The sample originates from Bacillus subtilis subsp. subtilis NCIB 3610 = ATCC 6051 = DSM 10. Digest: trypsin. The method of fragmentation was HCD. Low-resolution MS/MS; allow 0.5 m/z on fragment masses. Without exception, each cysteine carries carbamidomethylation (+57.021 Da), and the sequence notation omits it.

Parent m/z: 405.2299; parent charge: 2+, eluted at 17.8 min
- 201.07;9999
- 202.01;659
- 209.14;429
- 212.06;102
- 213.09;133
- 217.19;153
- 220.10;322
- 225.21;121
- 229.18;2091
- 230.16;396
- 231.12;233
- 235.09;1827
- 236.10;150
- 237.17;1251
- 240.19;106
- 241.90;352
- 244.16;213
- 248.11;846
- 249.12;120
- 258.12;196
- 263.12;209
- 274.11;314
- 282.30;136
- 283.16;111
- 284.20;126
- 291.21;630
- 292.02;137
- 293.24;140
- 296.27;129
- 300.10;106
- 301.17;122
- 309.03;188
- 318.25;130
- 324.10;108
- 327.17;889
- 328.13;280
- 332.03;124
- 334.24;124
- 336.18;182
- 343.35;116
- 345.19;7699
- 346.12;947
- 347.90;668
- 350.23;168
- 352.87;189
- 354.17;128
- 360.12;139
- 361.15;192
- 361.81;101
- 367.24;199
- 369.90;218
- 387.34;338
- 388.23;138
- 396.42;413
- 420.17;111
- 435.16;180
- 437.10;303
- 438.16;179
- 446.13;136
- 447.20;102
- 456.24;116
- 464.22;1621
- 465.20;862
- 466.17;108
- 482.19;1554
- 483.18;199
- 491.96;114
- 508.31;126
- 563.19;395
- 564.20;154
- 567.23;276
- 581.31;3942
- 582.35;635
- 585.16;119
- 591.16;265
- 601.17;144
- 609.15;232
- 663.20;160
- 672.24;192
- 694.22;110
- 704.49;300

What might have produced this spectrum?
DIVHPTK
ID confidence: confident
Also possible: none found

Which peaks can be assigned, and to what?
201.07 [a2], 229.18 [b2], 248.11 [y2], 291.21 [y5(2+)], 327.17 [y3-18], 345.19 [y3], 464.22 [y4-18], 482.19 [y4], 483.18 [y4 iso1], 581.31 [y5], 582.35 [y5 iso1]

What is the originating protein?
Antilisterial bacteriocin subtilosin biosynthesis protein AlbA (albA, P71011), residues 302 to 308.

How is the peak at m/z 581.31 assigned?
m/z 581.31: y5, the last 5 residues (VHPTK), charge 1+.

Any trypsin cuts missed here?
No site was missed.